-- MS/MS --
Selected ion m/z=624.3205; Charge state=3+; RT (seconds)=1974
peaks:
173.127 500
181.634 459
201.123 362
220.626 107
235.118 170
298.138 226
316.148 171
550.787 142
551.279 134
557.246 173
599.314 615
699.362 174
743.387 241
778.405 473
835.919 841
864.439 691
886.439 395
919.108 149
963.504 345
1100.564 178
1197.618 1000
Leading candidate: VTDASSLPHVAELSSTTR
Posterior probability: 99%
Modifications: none | Molecular formula: C78H131N23O30 | Monoisotopic mass: 1869.9432 Da | Error: -1.9 ppm | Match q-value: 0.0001 | Taxon: Saccharomyces cerevisiae | Stretches of unproven order: A4-L7, A11-L13, S14-R18
Explained peaks: 173.127 = a2, 201.123 = b2, 235.118 = internal-PH, 298.138 = b3-18, 316.148 = b3, 550.787 = y10(2+), 551.279 = y5, 599.314 = y11(2+), 778.405 = y15(2+), 835.919 = y16(2+), 864.439 = y8, 886.439 = y17(2+), 963.504 = y9, 1100.564 = y10, 1197.618 = y11

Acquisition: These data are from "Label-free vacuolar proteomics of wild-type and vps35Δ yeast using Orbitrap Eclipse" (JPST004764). Organism: Saccharomyces cerevisiae. Sample conditions: strain: BY4741; material: isolated vacuoles; genotype: vps35 deletion; time: stationary phase. Peptides were produced with trypsin as the protease. Tandem mass spectra were obtained on Orbitrap Eclipse by means of HCD fragmentation.